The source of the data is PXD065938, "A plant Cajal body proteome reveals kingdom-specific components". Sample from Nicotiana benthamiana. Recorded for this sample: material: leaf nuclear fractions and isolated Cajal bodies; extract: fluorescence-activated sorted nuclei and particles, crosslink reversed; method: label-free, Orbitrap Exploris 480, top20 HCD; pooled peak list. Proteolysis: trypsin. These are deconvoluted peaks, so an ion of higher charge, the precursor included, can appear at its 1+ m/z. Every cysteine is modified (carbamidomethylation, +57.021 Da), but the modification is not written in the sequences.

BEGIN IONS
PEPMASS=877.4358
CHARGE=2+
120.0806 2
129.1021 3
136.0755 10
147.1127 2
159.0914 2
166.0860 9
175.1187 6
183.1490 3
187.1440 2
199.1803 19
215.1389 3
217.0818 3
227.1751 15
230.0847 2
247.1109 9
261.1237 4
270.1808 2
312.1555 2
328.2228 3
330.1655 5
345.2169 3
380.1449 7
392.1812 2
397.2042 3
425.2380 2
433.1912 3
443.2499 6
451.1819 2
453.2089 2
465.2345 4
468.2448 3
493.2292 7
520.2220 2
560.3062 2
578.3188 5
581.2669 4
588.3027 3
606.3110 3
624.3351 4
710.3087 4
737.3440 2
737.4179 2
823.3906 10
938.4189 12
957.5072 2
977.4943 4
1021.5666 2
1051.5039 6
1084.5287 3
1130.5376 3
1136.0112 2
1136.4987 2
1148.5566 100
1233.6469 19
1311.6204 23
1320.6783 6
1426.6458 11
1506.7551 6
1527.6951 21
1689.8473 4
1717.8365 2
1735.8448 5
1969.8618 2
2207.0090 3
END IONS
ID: ILTDYPIDLEQYDR (99%)
Formula: C79H120N18O27 | Error: +0.0 ppm | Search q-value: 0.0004
Identified fragments:
- y1, 175.1187
- y3, 453.2089
- y4, 581.2669
- y5, 710.3087
- y6, 823.3906
- y7, 938.4189
- y8, 1051.5039
- y9, 1148.5566
- y10, 1311.6204
- y11, 1426.6458
- y12, 1527.6951
- b2, 227.1751
- b3, 328.2228
- b4, 443.2499
- b5, 606.3110
- y9-H2O, 1130.5376
- b4-H2O, 425.2380
- b5-H2O, 588.3027
- a2, 199.1803
- a5, 578.3188
- int LT-CO, 187.1440
- int LT, 215.1389
- int TD, 217.0818
- int YP, 261.1237
- int LTD-H2O, 312.1555
- int LTD, 330.1655
- int TDY, 380.1449
- int LTDY, 493.2292
- Y immonium, 136.0755